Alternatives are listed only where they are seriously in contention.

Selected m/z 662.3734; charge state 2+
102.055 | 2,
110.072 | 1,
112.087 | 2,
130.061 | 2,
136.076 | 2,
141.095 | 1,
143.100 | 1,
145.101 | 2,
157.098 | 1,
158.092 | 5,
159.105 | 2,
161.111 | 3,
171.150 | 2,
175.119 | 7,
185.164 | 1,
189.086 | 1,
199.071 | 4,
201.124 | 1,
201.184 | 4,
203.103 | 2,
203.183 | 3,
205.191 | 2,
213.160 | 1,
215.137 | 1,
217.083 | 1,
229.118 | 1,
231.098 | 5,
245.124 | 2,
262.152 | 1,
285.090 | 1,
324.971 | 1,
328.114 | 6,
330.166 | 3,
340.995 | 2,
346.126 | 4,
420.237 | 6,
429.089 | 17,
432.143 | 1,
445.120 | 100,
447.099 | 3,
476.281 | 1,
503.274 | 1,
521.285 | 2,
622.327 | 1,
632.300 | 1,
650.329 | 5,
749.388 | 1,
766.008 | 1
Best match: (itraq8)-DTEVVLTSR, probability 99%
Elemental formula: C49[13C]7H98N15[15N]O20
Monoisotopic mass: 1322.7348 Da
Mass error: -2.0 ppm
From protein: Twinkle mtDNA helicase (Twnk, A0ABK0LFN5)
Measured neutral mass: 1322.732 Da
Fragment annotation: 102.055 Imm-E | 112.087 Imm-R-NH3 | 158.092 y1-NH3 | 175.119 y1 | 245.124 y2-NH3 | 262.152 y2 | 420.237 b1 | 476.281 y4 | 503.274 b2-H2O | 521.285 b2 | 622.327 a3 | 650.329 b3 | 749.388 b4

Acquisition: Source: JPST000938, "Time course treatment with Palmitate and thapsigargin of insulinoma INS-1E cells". Biological source: Rattus rattus. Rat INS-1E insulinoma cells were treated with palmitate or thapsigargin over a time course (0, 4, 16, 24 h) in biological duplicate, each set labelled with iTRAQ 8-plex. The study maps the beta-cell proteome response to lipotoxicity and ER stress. Cleavage enzyme: trypsin. Instrument used: LTQ Orbitrap Velos. Fragmentation used: HCD.